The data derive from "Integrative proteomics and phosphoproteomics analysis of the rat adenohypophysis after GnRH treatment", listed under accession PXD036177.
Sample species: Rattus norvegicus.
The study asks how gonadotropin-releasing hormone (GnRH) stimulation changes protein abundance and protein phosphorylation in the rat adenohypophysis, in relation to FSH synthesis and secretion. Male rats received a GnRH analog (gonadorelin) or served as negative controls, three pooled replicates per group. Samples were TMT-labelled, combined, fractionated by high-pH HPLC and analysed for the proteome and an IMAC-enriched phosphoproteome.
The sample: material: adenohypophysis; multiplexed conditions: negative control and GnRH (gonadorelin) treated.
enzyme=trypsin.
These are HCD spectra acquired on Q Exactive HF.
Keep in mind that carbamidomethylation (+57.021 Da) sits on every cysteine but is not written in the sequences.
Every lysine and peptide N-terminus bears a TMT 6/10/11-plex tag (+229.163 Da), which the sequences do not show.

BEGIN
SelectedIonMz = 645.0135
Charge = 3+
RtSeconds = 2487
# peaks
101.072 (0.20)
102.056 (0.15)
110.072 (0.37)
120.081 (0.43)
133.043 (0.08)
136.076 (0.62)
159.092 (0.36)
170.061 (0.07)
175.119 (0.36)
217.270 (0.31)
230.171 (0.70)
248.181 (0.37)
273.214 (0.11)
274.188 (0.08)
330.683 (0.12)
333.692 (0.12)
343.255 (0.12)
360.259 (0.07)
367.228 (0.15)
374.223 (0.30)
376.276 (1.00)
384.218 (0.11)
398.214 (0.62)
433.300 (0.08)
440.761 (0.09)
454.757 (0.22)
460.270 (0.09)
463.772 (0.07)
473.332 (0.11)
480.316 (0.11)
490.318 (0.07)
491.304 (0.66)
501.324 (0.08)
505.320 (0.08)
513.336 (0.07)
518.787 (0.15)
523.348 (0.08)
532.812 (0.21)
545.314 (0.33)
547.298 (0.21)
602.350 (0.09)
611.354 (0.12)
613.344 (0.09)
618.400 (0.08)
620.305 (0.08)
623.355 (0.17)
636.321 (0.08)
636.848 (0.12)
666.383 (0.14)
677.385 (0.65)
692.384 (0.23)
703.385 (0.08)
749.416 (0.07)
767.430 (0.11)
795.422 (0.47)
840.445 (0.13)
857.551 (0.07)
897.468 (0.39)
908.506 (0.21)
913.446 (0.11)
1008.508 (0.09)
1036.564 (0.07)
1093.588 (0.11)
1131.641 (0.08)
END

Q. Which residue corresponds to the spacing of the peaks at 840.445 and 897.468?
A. The gap comes to 57.023. The residue that fits is glycine (G), residue mass 57.021.

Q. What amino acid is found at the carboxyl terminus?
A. Lysine (K).

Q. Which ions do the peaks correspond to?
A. y(1) +K at 376.276 | y(2) +D at 491.304 | y(3) +W at 677.385 | y(4) +Y at 840.445 | y(5) +G at 897.468 | b(1) +H at 367.228 | b(2) +L at 480.316 | b(4) +GE at 666.383 | b(4)++ at 333.692 | b(5) +E at 795.422 | b(5)++ at 398.214 | b(6) +L at 908.506 | b(6)++ at 454.757 | b(7) +Q at 1036.564 | b(7)++ at 518.787 | b(8) +G at 1093.588 | b(8)++ at 547.298 | y(3)-NH3++ at 330.683 | y(6)-NH3 at 1008.508 | a(5) at 767.430 | Imm-Q at 101.072 | Imm-E at 102.056 | Imm-H at 110.072 | Imm-Y at 136.076 | Imm-W at 159.092 | tag ion at 230.171

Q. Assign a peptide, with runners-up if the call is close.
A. HLGEELQGYWDK
Est. probability: 0.99
Other contenders: nothing close

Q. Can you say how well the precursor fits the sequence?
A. The calculated m/z comes out at 645.0122, for an error of +2.0 ppm.

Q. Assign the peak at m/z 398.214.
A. m/z 398.214 is labelled b(5)++, which refers to the first 5 residues (HLGEE), charge 2+.

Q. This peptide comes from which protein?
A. ATP-binding cassette subfamily C member 4 (Abcc4, F1M3J4), residues 55 to 66.

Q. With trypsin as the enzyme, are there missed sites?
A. No site was missed.